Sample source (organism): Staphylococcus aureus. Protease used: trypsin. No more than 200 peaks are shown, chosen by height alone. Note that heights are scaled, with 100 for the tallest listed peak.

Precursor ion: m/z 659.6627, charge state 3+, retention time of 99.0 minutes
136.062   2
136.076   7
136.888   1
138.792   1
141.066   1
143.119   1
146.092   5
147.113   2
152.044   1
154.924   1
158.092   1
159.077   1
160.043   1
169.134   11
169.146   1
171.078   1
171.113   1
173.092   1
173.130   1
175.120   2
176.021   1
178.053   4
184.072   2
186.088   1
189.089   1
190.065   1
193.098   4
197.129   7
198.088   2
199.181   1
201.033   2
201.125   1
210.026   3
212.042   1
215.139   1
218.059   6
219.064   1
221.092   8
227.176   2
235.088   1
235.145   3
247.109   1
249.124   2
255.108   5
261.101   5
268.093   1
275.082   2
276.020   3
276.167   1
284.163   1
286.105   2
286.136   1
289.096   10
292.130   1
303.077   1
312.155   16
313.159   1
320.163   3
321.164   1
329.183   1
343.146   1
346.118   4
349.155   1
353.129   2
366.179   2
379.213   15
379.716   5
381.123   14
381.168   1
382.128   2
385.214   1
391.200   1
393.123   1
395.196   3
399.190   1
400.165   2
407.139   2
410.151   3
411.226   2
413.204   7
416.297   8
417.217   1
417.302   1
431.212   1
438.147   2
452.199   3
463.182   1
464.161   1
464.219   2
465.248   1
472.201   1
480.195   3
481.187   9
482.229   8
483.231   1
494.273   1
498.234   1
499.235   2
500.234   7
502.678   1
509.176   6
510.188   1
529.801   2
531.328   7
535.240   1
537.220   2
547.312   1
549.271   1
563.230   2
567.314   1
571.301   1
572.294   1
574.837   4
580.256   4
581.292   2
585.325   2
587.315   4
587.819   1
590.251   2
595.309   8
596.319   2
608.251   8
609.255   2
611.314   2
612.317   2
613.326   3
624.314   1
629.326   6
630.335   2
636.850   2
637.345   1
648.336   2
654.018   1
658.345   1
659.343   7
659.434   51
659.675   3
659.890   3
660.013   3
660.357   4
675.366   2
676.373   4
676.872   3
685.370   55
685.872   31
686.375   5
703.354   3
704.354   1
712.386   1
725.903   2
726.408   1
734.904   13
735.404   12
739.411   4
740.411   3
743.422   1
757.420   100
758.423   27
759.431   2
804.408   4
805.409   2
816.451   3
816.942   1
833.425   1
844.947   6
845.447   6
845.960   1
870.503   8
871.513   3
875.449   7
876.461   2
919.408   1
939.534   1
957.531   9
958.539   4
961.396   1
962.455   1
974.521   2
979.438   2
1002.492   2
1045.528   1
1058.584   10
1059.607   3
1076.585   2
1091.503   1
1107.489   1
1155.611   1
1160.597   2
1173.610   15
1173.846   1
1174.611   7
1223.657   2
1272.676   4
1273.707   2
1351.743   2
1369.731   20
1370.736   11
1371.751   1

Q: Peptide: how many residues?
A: 18 residues.

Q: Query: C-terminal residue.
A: Lysine, i.e. K.

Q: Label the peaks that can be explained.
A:
757.420,y6
685.370,y12++
685.872,y12++ isotope
758.423,y6 isotope
1369.731,y12
312.155,int(PVD)
1173.610,y10
379.213,y6++
381.123,int(C(+57.02)GY)
734.904,y13++
735.404,y13++ isotope
1370.736,y12 isotope
169.134,int(VP-CO)
1058.584,y9
289.096,b3
957.531,y8
481.187,a5
221.092,int(GY)
608.251,b6
416.297,y3
870.503,y7
136.076,immonium Y
197.129,int(VP)
500.234,int(PVDTS)
531.328,y4
1174.611,y10 isotope
413.204,int(PVDT)
845.447,y15++ isotope
509.176,b5
218.059,int(GC(+57.02))
844.947,y15++
686.375,y12++ 2nd isotope
261.101,a3
379.716,y6++ isotope
580.256,a6
958.539,y8 isotope
739.411,y6-H2O
346.118,b4
1272.676,y11
587.315,y10++
193.098,int(GY-CO)
320.163,int(GYV)
740.411,y6-H2O isotope
871.513,y7 isotope
609.255,b6 isotope
725.903,y13-H2O++
147.113,y1
636.850,y11++
275.082,int(GC(+57.02)G)
382.128,int(C(+57.02)GY) isotope
759.431,y6 2nd isotope
529.801,y9++
411.226,int(VPVD)
438.147,int(GC(+57.02)GY)
611.314,int(PEDRI)
190.065,int(GC(+57.02)-CO)
313.159,int(PVD) isotope
498.234,int(PEDR)
1155.611,y10-H2O
1371.751,y12 2nd isotope
726.408,y13-H2O++ isotope
587.819,y10++ isotope
321.164,int(GYV) isotope
201.125,int(SI)
417.302,y3 isotope
939.534,y8-H2O
189.089,int(TS)
171.078,int(TS-H2O)
219.064,int(GC(+57.02)) isotope
173.130,int(SI-CO)

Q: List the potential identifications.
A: AGC(+57.02)GYVPVDTSIPEDRIK (prob. 99%)

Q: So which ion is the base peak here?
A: The peak at m/z 757.420 belongs to y6, i.e. the last 6 residues (PEDRIK), charge 1+.

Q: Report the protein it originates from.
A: D-alanine--D-alanyl carrier protein ligase (dltA, P0C397), residues 71 to 88 (shared; other genes: 1).